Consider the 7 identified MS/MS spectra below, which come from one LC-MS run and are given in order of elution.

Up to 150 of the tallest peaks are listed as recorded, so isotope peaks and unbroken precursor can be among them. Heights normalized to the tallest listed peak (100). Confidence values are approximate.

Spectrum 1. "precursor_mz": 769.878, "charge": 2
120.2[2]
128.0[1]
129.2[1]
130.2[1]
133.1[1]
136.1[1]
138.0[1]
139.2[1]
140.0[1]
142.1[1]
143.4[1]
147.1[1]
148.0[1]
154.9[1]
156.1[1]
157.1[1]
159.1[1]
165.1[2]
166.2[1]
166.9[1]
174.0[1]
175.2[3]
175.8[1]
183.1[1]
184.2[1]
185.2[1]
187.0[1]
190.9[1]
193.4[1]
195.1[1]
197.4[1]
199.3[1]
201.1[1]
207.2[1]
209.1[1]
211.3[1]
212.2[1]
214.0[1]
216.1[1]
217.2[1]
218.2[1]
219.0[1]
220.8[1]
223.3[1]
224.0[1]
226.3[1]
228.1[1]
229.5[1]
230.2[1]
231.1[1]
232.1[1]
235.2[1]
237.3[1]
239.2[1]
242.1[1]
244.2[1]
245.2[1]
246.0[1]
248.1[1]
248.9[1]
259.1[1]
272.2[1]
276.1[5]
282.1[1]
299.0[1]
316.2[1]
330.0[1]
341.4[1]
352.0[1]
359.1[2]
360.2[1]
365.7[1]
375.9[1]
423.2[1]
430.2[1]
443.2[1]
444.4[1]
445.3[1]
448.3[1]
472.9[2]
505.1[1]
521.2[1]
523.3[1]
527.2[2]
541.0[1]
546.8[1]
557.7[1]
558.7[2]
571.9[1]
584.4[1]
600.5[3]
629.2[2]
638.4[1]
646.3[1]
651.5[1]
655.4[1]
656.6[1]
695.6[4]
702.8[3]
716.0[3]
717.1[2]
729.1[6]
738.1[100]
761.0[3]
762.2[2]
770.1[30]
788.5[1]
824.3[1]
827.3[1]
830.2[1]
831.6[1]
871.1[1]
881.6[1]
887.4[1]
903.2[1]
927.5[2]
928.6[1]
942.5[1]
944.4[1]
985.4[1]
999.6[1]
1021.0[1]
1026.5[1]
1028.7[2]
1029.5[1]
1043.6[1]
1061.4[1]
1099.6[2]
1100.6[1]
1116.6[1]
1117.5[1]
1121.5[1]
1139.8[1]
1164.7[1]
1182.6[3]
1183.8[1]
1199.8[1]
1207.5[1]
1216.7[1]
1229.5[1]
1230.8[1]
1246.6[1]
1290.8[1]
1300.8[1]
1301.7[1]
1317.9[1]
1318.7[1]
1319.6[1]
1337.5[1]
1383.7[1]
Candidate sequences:
  FQM[Oxidation]ATGQLSNNRR (90%)
Fragment matches: 175.2 [y1] | 276.1 [b2] | 472.9 [y8^2+] | 629.2 [y5-NH3] | 761.0 [prec-H2O^2+] | 1099.6 [y10-NH3] | 1100.6 [y10-NH3 M+1]

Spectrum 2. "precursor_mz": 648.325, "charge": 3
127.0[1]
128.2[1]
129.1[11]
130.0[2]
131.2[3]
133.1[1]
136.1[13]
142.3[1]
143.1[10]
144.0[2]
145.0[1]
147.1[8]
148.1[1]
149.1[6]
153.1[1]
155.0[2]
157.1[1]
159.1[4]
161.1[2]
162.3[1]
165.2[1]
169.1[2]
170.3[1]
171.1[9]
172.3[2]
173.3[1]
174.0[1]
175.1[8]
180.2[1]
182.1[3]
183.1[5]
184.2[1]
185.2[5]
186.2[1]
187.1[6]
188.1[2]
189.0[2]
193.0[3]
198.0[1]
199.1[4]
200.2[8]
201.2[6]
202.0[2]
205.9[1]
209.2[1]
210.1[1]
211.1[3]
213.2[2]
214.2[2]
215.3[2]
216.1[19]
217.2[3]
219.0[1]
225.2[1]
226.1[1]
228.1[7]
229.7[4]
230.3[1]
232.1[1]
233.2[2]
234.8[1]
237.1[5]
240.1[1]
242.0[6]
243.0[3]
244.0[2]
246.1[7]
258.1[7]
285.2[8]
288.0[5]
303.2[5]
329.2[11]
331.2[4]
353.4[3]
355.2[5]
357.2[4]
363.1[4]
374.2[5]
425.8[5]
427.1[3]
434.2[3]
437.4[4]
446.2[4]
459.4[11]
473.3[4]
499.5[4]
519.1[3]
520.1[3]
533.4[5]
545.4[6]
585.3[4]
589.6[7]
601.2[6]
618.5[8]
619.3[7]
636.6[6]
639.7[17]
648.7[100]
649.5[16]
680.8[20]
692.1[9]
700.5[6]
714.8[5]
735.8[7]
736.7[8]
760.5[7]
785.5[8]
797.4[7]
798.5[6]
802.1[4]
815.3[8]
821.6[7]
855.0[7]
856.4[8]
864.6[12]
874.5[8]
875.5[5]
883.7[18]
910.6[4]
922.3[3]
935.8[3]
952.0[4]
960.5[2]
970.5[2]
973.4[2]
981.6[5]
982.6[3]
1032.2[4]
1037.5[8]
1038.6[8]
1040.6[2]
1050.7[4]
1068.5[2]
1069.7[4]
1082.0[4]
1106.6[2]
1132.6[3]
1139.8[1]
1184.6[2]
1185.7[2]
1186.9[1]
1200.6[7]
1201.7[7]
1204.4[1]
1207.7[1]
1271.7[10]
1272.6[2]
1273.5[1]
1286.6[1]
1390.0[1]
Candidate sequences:
  TNSAVAQAYYNSVDGVRK (98%)
Fragment matches: 129.1 [y1-H2O] | 136.1 [immonium Y] | 147.1 [y1] | 198.0 [b2-H2O] | 199.1 [b2-NH3] | 216.1 [b2] | 230.3 [y4^2+] | 303.2 [y2] | 357.2 [b4-NH3] | 374.2 [b4] | 459.4 [y4] | 473.3 [b5] | 636.6 [y11^2+] | 700.5 [y12^2+] | 735.8 [y13^2+] | 760.5 [y7] | 785.5 [y14^2+] | 864.6 [y16^2+] | 874.5 [y8] | 875.5 [y8 M+1] | 1037.5 [y9] | 1200.6 [y10] | 1271.7 [y11] | 1272.6 [y11 M+1]

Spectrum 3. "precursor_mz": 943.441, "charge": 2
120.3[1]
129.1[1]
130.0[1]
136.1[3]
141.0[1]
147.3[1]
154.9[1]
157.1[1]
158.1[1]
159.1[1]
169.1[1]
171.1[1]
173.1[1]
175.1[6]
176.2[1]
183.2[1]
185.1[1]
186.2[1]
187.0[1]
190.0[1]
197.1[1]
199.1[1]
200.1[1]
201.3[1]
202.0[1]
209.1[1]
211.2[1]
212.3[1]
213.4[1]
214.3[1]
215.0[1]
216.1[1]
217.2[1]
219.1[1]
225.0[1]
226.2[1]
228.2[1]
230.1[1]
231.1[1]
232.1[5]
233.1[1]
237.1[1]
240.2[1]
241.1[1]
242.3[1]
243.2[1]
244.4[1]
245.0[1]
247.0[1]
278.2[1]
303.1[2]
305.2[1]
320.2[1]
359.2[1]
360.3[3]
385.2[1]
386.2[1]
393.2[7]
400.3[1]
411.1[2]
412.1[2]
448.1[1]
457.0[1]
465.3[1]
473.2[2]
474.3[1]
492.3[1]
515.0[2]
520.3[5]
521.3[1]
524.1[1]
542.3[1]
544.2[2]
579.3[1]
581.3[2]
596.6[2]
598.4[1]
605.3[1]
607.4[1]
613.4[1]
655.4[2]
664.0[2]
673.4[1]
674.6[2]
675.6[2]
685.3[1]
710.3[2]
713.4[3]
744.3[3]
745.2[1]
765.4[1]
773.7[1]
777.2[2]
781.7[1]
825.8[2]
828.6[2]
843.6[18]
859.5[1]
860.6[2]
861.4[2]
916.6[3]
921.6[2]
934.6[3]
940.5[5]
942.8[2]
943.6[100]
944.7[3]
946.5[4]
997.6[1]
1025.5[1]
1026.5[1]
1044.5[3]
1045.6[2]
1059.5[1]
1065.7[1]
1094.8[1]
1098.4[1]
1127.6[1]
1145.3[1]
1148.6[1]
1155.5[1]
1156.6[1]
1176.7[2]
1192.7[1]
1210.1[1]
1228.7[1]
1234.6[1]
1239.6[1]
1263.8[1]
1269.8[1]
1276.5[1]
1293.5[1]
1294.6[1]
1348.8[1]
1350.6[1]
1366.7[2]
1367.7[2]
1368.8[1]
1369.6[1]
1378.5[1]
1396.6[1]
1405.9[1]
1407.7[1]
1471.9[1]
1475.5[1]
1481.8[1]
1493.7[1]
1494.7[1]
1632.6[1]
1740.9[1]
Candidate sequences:
  AEYRPITDTEAMDAFR (99%)
Fragment matches: 120.3 [immonium F] | 136.1 [immonium Y] | 173.1 [a2] | 175.1 [y1] | 183.2 [b2-H2O] | 201.3 [b2] | 305.2 [y2-NH3] | 393.2 [y3] | 492.3 [a4] | 520.3 [b4] | 521.3 [b4 M+1] | 710.3 [y6] | 713.4 [b6-NH3] | 843.6 [y14^2+] | 934.6 [prec-H2O^2+] | 940.5 [y8] | 946.5 [b8] | 1148.6 [a10] | 1156.6 [y10] | 1176.7 [b10] | 1366.7 [y12] | 1367.7 [y12 M+1] | 1493.7 [b13]

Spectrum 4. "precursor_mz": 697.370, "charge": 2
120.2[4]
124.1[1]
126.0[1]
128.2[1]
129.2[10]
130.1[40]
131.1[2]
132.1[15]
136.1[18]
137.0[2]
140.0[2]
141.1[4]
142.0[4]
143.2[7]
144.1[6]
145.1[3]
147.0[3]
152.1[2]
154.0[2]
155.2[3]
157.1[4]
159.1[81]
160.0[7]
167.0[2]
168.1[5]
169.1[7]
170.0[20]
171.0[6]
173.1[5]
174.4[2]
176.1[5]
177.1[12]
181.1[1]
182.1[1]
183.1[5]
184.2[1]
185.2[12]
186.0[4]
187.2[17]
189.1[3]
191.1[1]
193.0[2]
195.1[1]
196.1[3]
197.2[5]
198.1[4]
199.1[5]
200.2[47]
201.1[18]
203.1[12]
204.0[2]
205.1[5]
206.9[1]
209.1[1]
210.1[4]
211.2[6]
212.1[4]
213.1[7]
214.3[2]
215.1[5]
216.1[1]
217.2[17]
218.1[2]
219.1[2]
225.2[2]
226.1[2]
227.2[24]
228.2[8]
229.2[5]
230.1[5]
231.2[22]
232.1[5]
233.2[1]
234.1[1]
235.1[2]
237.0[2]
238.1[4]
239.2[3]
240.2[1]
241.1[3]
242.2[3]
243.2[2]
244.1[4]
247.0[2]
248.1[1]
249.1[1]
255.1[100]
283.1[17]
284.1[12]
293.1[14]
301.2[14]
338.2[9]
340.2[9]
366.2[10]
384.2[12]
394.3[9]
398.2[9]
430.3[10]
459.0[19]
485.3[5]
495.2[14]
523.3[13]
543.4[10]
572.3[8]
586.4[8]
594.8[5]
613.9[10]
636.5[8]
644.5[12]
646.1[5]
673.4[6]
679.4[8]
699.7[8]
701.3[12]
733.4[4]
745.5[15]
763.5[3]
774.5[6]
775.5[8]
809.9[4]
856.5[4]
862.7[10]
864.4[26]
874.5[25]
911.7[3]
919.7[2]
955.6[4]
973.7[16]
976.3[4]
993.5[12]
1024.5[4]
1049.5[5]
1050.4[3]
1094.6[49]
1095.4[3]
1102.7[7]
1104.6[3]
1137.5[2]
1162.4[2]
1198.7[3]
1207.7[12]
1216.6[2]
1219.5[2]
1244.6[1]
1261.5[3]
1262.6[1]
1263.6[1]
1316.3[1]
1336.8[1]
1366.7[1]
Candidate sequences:
  GFSEVETTLGVVR (90%)
Fragment matches: 120.2 [immonium F] | 177.1 [a2] | 187.2 [b2-H2O] | 205.1 [b2] | 430.3 [y4] | 543.4 [y5] | 644.5 [y6] | 745.5 [y7] | 856.5 [y8-H2O] | 874.5 [y8] | 955.6 [y9-H2O] | 973.7 [y9]

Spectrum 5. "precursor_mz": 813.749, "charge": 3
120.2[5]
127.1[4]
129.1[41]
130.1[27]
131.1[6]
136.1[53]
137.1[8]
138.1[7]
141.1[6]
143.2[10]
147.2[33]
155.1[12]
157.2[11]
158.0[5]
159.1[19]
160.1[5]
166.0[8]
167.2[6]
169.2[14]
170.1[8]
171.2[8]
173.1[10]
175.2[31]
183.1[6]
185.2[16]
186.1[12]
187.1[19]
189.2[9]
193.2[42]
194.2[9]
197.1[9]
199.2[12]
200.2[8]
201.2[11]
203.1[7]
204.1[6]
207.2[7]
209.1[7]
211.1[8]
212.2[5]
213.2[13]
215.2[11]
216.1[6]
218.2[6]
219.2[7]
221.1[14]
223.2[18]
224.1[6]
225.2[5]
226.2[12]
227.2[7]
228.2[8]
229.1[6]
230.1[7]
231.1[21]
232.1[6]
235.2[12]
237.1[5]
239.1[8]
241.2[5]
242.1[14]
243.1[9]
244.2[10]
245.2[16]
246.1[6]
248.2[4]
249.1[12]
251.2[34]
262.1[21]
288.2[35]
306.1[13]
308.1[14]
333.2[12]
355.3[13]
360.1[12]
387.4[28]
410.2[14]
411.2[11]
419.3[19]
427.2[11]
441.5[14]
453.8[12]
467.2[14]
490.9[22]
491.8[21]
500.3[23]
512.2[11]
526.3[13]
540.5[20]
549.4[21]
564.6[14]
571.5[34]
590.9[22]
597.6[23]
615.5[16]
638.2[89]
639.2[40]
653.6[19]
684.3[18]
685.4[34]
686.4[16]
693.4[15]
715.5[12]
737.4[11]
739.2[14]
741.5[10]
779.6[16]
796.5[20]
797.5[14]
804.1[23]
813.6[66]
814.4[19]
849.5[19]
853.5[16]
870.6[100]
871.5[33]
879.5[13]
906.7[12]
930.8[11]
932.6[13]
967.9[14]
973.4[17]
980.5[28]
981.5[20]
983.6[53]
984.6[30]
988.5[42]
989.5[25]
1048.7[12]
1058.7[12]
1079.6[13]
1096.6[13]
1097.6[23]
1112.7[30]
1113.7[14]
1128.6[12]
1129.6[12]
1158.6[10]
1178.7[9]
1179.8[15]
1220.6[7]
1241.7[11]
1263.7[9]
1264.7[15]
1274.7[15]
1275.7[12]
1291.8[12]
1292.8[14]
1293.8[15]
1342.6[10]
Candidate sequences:
  APHLPFDATM[Oxidation]TEELGQNALVIR (99%)
Fragment matches: 120.2 [immonium F] | 141.1 [a2] | 169.2 [b2] | 175.2 [y1] | 288.2 [y2] | 306.1 [b3] | 387.4 [y3] | 419.3 [b4] | 500.3 [y4] | 549.4 [b10^2+] | 571.5 [y5] | 685.4 [y6] | 686.4 [y6 M+1] | 849.5 [b8] | 853.5 [y8-NH3] | 870.6 [y8] | 871.5 [y8 M+1] | 983.6 [y9] | 984.6 [y9 M+1] | 1079.6 [b10-H2O] | 1097.6 [b10] | 1112.7 [y10] | 1113.7 [y10 M+1] | 1241.7 [y11]

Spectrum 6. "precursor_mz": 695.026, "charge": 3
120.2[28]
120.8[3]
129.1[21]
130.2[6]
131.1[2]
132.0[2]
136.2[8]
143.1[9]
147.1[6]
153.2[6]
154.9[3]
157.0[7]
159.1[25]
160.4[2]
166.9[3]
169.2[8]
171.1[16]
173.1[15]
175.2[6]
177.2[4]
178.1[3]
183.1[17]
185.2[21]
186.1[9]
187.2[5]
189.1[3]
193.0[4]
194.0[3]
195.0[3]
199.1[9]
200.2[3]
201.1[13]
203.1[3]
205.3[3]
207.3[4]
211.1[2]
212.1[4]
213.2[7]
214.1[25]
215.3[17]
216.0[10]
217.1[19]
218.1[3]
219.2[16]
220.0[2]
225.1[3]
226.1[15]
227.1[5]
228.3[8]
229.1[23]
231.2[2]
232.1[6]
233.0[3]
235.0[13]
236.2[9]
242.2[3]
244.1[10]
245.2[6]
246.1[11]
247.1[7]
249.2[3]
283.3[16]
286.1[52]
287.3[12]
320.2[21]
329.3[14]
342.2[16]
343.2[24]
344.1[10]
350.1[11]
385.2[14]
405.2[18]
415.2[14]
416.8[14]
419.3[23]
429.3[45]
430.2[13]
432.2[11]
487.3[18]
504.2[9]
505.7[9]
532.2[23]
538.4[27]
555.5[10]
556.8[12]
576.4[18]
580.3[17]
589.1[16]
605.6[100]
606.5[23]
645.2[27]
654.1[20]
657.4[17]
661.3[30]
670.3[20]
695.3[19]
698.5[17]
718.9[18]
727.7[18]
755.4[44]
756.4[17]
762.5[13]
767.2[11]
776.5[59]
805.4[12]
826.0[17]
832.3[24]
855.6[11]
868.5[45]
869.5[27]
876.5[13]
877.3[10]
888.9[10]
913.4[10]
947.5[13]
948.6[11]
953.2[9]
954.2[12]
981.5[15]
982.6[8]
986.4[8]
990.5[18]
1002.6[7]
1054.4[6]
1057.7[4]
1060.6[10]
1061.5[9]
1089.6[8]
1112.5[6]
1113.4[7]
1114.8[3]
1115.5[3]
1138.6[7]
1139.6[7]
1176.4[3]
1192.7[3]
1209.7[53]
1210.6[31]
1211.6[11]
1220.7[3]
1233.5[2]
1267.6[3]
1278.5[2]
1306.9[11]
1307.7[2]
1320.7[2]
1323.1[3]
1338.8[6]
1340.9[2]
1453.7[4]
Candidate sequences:
  IGDFVVNEPMILGHELSGR (99%)
Fragment matches: 120.2 [immonium F] | 143.1 [a2] | 153.2 [b2-H2O] | 171.1 [b2] | 175.2 [y1] | 232.1 [y2] | 286.1 [b3] | 415.2 [b4-H2O or y4-NH3] | 432.2 [y4] | 532.2 [b5] | 556.8 [y10^2+] | 605.6 [y11^2+] | 670.3 [y12^2+] | 698.5 [y6] | 755.4 [y7] | 756.4 [y7 M+1] | 776.5 [y14^2+] | 826.0 [y15^2+] | 868.5 [y8] | 869.5 [y8 M+1] | 981.5 [y9] | 982.6 [y9 M+1] | 1112.5 [y10] | 1209.7 [y11] | 1210.6 [y11 M+1] | 1320.7 [y12-H2O] | 1338.8 [y12]

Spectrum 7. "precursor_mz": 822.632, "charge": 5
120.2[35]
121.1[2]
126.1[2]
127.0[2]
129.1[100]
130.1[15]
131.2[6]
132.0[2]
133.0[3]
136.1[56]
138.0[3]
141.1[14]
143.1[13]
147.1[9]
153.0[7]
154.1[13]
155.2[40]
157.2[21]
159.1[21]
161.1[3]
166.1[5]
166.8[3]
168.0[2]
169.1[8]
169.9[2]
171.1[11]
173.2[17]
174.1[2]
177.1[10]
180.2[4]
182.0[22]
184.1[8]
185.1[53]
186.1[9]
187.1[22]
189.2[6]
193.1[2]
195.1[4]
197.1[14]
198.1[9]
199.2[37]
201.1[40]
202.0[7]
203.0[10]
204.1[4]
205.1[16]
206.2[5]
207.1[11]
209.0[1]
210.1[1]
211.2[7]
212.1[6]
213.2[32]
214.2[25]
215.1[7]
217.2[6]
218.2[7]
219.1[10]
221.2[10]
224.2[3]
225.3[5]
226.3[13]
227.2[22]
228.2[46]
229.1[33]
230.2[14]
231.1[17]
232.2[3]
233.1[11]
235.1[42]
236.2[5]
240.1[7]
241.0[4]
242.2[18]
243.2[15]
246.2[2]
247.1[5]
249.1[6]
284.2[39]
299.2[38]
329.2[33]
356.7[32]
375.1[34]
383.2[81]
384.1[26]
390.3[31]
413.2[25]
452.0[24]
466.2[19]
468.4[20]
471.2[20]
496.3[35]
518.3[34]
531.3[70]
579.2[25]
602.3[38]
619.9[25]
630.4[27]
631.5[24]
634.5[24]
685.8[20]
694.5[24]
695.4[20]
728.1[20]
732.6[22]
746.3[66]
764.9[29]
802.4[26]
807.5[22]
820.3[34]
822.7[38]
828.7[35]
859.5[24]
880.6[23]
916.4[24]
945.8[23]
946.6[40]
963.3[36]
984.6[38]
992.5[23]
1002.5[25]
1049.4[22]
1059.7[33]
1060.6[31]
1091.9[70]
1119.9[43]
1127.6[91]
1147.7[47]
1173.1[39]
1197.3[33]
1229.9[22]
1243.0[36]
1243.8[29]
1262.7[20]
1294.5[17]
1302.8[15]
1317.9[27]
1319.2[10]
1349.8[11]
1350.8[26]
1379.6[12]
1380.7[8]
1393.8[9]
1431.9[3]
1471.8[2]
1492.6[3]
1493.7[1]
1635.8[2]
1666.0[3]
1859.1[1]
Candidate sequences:
  KRYPELDLELITDHGNTADYVAANPQTVQLIVVGAER (90%)
Fragment matches: 136.1 [immonium Y] | 143.1 [b2^2+] | 157.2 [y1-H2O] | 375.1 [y3] | 452.0 [b7^2+] | 531.3 [y5] | 630.4 [y6] | 984.6 [y9] | 1091.9 [b19^2+] | 1173.1 [b20^2+] | 1350.8 [b24^2+] | 1471.8 [b12] | 1666.0 [y16]

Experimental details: Sampled organism(s): Mycolicibacterium smegmatis. The digest was prepared with trypsin. The mass spectrometer was Orbitrap Fusion. MS2 resolution: low (0.5 m/z tolerance).